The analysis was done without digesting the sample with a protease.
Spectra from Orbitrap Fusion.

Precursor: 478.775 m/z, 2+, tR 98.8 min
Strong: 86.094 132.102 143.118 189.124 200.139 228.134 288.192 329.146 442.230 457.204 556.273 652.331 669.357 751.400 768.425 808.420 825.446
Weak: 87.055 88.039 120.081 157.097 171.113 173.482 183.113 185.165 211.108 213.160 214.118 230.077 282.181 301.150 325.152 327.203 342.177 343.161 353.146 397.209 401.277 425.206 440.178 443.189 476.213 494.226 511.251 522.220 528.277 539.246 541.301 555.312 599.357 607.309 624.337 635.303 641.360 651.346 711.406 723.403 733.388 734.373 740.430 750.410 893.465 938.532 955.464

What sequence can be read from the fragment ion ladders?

The precursor ion at m/z 478.775 carries charge 2+, so its neutral mass is 955.535 Da.

y ions: C-terminus first, starting mass water plus a proton (19.018):
y1 132.102: +113.084 = L/I
y2 189.124: +57.022 = G
y3 288.192: +99.068 = V
y4 401.277: +113.085 = L/I
MH+ minus the last y ion: 555.27 = a stretch that the mass alone does not identify

Here is the b series, read from the N-terminus and starting from a proton (1.007):
b2 228.134: +227.127 = a gap that could be A + R, or L/I + N, or Q + V
b3 342.177: +114.043 = N
b4 457.204: +115.027 = D
b5 556.273: +99.069 = V
b6 669.357: +113.084 = L/I
b7 768.425: +99.068 = V
b8 825.446: +57.021 = G
Last b ion to MH+ minus water: 113.09 = L/I

The steps fix (227.127 Da)NDVLVGL, where a mass stands for residues that they leave open. Each L may be isoleucine.

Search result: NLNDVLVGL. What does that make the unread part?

227.127: NL, 227.127 by calculation
Its calculated mass is 955.534 Da, and the precursor gives 955.535.

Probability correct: 99%
Fragment assignments:
86.094 → imm. L/I
87.055 → a1
88.039 → imm. D
132.102 → y1
157.097 → internal-VG
171.113 → y2-H2O
185.165 → internal-VL-CO
189.124 → y2
200.139 → a2
211.108 → b2-NH3
213.160 → internal-VL
228.134 → b2
230.077 → internal-ND
288.192 → y3
325.152 → b3-NH3
329.146 → internal-NDV
342.177 → b3
343.161 → internal-LND
401.277 → y4
440.178 → b4-NH3
442.230 → internal-LNDV
457.204 → b4
528.277 → a5
539.246 → b5-NH3
556.273 → b5
641.360 → a6
651.346 → b6-H2O
652.331 → b6-NH3
669.357 → b6
711.406 → y7-H2O
740.430 → a7
750.410 → b7-H2O
751.400 → b7-NH3
768.425 → b7
808.420 → b8-NH3
825.446 → b8